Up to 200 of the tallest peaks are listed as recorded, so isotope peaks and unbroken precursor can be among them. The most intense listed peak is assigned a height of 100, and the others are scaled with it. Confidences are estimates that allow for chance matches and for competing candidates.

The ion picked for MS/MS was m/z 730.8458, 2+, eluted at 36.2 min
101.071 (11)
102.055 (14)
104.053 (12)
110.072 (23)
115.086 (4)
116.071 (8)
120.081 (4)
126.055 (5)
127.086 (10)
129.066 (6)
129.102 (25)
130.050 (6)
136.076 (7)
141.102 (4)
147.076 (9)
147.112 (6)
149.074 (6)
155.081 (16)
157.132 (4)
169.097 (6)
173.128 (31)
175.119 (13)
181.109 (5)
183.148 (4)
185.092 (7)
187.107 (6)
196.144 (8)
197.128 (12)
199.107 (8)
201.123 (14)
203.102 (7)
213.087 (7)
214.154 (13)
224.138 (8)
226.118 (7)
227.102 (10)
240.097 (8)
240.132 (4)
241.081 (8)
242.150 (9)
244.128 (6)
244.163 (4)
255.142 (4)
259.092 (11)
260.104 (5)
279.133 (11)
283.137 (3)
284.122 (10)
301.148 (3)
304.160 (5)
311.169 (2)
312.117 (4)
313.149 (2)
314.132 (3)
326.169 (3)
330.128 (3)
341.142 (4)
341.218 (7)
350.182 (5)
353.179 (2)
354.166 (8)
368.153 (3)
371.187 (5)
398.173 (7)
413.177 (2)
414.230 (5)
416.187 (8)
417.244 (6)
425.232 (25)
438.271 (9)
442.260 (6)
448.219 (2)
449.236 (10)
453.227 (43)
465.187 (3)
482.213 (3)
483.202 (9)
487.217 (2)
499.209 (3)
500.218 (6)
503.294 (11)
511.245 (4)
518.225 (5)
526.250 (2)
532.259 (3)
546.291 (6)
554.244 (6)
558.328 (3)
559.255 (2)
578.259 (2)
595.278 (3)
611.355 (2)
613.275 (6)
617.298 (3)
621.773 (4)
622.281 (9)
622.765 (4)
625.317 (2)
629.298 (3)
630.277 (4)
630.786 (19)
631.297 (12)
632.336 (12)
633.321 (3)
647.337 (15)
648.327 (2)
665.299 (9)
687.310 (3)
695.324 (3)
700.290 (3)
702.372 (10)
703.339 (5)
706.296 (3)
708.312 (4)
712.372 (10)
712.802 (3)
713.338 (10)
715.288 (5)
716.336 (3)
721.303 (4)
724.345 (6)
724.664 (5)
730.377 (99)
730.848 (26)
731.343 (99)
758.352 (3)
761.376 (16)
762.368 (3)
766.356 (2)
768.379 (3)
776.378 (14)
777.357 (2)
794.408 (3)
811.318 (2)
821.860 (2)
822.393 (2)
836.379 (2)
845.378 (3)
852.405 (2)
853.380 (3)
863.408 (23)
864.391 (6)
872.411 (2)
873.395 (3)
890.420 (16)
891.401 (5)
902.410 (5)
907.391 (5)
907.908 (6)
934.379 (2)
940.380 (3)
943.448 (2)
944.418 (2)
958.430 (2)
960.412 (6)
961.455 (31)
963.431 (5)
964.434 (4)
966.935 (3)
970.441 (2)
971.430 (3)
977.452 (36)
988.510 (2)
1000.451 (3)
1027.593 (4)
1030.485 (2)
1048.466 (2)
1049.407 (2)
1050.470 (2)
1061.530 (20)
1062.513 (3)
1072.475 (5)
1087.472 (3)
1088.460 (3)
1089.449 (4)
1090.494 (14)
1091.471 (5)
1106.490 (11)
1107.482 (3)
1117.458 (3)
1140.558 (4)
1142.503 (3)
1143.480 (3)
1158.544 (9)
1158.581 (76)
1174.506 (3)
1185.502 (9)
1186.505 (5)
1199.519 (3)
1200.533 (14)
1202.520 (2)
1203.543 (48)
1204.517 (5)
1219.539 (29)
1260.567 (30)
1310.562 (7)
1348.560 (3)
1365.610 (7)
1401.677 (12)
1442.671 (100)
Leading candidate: SLGPENSETELER (99%)
Mods: none
Calculated mass: 1459.6791 Da
Precursor mass error: -1.4 ppm
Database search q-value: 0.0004
Source protein: Shootin-1 (Shtn1, Q8K2Q9)
Stretches of unproven order: S1-L2
Marked peaks: 175.119 [y1]; 304.160 [y2]; 417.244 [y3]; 546.291 [y4]; 647.337 [y5]; 776.378 [y6]; 863.408 [y7]; 977.452 [y8]; 1106.490 [y9]; 1203.543 [y10]; 1260.567 [y11]; 630.786 [y11²⁺]; 201.123 [b2]; 622.281 [y11-NH3²⁺]; 240.132 [b3-H2O]; 173.128 [a2]; 730.848 [p²⁺]; 284.122 [internal GPE]; 341.142 [internal PEN]; 102.055 [immonium E]

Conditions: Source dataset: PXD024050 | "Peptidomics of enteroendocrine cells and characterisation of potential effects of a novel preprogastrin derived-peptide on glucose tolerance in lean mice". The sample was sourced from Mus musculus. Protease treatment was omitted before the peptides were measured. Source instrument: Q Exactive.